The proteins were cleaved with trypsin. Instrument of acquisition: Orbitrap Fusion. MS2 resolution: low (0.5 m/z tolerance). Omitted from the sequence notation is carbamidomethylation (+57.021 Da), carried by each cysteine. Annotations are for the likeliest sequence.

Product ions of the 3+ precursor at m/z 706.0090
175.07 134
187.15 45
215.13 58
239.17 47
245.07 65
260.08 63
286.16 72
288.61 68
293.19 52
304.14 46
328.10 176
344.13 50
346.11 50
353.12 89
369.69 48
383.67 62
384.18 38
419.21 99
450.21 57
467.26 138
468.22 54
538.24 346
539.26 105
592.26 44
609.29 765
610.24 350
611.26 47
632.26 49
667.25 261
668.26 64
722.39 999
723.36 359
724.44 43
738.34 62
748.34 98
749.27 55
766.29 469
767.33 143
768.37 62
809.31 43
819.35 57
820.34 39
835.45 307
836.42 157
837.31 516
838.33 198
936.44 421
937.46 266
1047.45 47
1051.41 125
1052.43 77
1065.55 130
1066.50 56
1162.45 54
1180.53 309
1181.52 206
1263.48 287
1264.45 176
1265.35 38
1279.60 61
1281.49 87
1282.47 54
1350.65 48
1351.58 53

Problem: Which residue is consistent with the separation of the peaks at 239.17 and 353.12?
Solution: Observed 113.95, residue mass 114.04, matched to asparagine (N).

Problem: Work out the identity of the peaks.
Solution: y1 (175.07), b2 (239.17), y2-H2O (286.16), y2 (304.14), b3 (353.12), b7^2 (383.67), b8^2 (419.21), y3 (467.26), y3 iso1 (468.22), y4 (538.24), y4 iso1 (539.26), y5 (609.29), b6 (667.25), b6 iso1 (668.26), y6 (722.39), y6 iso1 (723.36), a7 (738.34), b7-H2O (748.34), b7 (766.29), b7 iso1 (767.33), a8 (809.31), b8-H2O (819.35), y7 (835.45), y7 iso1 (836.42), b8 (837.31), b8 iso1 (838.33), b9 or y8 (936.44), b10 (1051.41), b10 iso1 (1052.43), y9 (1065.55), y9 iso1 (1066.50), b11-H2O (1162.45), y10 or b11 (1180.53), b12-H2O (1263.48), b12-H2O iso1 (1264.45), y11 (1279.60), b12 (1281.49), b12 iso1 (1282.47), y12 (1350.65)

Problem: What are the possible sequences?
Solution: HTNPCGVAVDETILAAYER
Probability: 0.99

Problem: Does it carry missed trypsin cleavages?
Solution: The peptide contains none.

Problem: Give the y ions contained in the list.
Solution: y1, y2, y3, y4, y5, y6, y7, y9, y11 and y12.